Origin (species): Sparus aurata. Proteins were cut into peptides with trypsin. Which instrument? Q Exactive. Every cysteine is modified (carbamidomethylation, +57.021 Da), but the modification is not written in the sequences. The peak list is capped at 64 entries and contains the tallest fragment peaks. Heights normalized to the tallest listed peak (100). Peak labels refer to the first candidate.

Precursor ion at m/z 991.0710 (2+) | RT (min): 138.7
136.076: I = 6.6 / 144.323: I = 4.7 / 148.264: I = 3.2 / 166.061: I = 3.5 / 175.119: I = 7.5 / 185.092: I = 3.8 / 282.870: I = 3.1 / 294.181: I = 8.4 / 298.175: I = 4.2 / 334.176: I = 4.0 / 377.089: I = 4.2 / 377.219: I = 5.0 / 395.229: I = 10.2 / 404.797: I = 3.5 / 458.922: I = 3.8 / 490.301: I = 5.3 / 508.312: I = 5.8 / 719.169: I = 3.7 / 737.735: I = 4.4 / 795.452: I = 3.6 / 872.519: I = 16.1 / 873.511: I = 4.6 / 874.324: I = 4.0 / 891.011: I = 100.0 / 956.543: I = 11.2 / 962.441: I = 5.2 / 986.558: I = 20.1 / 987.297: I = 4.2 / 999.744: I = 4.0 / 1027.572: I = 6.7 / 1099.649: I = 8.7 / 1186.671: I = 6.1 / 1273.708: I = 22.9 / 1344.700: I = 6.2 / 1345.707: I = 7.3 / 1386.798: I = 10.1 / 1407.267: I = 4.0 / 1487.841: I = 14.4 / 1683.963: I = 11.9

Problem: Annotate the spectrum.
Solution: 175.119: y1 | 185.092: int PS | 294.181: int PPV | 298.175: b3 | 377.219: b4-H2O | 395.229: b4 | 508.312: int PPVTL | 795.452: b8 | 872.519: y8 | 891.011: y17^2+ | 986.558: y9 | 1099.649: y10 | 1186.671: y11 | 1273.708: y12 | 1386.798: y13 | 1487.841: y14 | 1683.963: y16

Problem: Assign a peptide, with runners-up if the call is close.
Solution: SLPPVTLSSINPSLLSSIR [very high, 99%]

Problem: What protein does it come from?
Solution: Uncharacterized LOC115588455 (LOC115588455, A0A671TVD5), residues 677 to 695.

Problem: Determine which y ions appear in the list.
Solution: y1, y8, y9, y10, y11, y12, y13, y14, y16 and y17.

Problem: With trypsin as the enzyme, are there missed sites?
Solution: No missed sites.

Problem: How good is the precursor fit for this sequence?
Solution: With a calculated m/z of 991.0700, the error comes to +1.0 ppm.